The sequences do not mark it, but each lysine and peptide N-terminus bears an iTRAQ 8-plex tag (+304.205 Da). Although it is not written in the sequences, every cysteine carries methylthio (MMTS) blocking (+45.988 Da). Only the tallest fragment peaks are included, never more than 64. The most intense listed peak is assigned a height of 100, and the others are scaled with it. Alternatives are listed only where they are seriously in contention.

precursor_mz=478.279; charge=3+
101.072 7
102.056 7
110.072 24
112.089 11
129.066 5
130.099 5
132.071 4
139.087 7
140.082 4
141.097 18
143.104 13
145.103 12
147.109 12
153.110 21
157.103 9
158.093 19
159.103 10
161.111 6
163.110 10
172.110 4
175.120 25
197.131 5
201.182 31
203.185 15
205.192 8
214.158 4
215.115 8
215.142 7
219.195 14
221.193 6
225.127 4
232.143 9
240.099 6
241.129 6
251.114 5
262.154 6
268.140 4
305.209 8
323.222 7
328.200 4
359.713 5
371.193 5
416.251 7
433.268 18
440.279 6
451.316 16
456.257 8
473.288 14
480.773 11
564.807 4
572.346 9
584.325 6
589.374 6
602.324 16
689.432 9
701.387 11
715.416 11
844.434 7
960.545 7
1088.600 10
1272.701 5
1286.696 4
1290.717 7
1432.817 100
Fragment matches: 175.120 -> y1, 232.143 -> y2, 473.288 -> y4, 602.324 -> y5, 715.416 -> y6, 433.268 -> b1, 589.374 -> b2, 359.713 -> b3²⁺, 416.251 -> b4²⁺, 960.545 -> b5, 480.773 -> b5²⁺, 1088.600 -> b6, 158.093 -> y1-NH3, 215.115 -> y2-NH3, 328.200 -> y3-NH3, 456.257 -> y4-NH3, 584.325 -> y5-H2O, 572.346 -> b2-NH3, 701.387 -> b3-NH3, 1432.817 -> precursor, 371.193 -> internal LEQ, 101.072 -> imm Q, 102.056 -> imm E, 112.089 -> imm R-NH3
Top hit: QRELEQLGR
Probability: 99%
Elemental formula: C53[13C]7H105N20[15N]O19
Theoretical neutral mass: 1431.8101 Da
Explained intensity: 48%
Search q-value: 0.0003
Measured neutral mass: 1431.815 Da

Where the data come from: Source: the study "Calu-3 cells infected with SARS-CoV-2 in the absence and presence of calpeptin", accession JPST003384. The sample was sourced from Homo sapiens. Recorded for this sample: strain: Calu-3; material: cells. The enzyme used for digestion was trypsin. The experiment used TripleTOF 5600 as its mass spectrometer.